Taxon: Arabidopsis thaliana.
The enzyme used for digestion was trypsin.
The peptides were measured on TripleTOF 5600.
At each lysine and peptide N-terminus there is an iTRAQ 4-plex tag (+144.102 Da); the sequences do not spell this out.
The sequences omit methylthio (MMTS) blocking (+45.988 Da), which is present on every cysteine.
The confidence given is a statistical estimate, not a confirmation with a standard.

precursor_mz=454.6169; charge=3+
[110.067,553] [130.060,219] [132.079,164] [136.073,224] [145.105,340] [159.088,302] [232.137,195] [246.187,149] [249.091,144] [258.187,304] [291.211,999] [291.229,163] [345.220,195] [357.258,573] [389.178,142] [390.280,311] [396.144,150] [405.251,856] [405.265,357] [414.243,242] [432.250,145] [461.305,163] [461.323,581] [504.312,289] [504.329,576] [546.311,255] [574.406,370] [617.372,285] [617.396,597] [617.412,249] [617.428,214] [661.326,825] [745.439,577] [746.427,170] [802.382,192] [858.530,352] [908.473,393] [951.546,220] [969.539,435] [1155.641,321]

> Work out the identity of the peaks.
y1 +K = 291.211, y2 +N = 405.251, y3 +V = 504.329, y4 +I = 617.412, b2 +LV = 357.258, b4 +PY = 617.372, b5 +Q = 745.439, b6 +I = 858.530, PYQ internal = 389.178, immonium Y = 136.073

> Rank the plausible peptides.
LVPYQIVNK - almost certain

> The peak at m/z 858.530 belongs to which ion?
Ion: b6. m/z: 858.530. Corresponds to the first 6 residues (LVPYQI), charge 1+.

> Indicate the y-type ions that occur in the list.
y1, y2, y3 and y4.

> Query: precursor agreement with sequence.
Against the calculated m/z of 454.6180, the error is -2.4 ppm.